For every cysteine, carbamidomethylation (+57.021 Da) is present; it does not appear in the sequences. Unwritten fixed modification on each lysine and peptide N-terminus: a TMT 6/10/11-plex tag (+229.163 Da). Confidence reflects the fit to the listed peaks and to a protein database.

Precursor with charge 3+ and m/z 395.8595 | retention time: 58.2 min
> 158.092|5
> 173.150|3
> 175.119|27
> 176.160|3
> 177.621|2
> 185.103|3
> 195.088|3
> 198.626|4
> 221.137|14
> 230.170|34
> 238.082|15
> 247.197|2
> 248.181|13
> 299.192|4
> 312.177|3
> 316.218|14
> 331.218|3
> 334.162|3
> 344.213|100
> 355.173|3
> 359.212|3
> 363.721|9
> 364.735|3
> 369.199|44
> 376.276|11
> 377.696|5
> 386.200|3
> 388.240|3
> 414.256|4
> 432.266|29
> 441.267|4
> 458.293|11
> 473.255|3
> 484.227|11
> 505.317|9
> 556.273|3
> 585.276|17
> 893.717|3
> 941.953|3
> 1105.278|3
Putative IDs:
#1 NPCTDGHR (firm)
Molecular formula: C44[13C]4H77N16[15N]O16S | Share of listed intensity explained: 61% | From protein: Stabilin-1 (STAB1, Q9NY15) | Protein positions: 2134-2141 | Species: Homo sapiens | Precursor neutral mass: 1184.557 Da | Order not fixed by the main ion series: none
What each peak is: 175.119: y1, 312.177: y2, 369.199: y3, 185.103: y3^2, 484.227: y4, 585.276: y5, 344.213: b1, 441.267: b2, 158.092: y1-NH3, 316.218: a1, 195.088: int. GH, 230.170: intact tag

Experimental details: Sampled organism(s): Homo sapiens. Protease used: trypsin. Note that the data were acquired on Q Exactive with HCD fragmentation.